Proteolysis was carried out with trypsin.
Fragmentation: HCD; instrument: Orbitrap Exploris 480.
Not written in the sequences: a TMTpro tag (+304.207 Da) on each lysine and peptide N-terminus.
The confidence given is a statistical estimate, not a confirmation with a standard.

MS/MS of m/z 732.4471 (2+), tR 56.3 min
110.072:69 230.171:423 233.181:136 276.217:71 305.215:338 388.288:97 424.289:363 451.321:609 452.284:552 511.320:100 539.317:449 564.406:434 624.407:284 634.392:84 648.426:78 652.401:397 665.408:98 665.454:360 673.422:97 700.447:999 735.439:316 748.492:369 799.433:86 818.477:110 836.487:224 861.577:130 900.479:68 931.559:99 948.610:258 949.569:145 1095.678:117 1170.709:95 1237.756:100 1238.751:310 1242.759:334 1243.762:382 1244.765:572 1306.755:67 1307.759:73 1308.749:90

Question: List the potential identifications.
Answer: FSLM[+15.9949]TLK
Confidence: 0.99

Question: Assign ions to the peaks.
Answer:
700.447  p-CH4SO++
451.321  y(1)
452.284  b(1)
539.317  b(2)
564.406  y(2)
652.401  b(3)
748.492  y(4)-CH4SO
424.289  a(1)
665.454  y(3)
305.215  intact tag
735.439  b(4)-CH4SO
624.407  a(3)
948.610  y(6)-CH4SO
836.487  b(5)-CH4SO
949.569  b(6)-CH4SO
861.577  y(5)-CH4SO
511.320  a(2)
799.433  b(4)
634.392  b(3)-H2O
648.426  y(3)-NH3
900.479  b(5)

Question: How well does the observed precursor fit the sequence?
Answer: The deviation from the calculated m/z of 732.4430 is +5.6 ppm.

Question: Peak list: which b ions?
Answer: b1, b2, b3, b4 and b5.

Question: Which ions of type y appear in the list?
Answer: y1, y2 and y3.

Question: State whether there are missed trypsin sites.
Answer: It has none.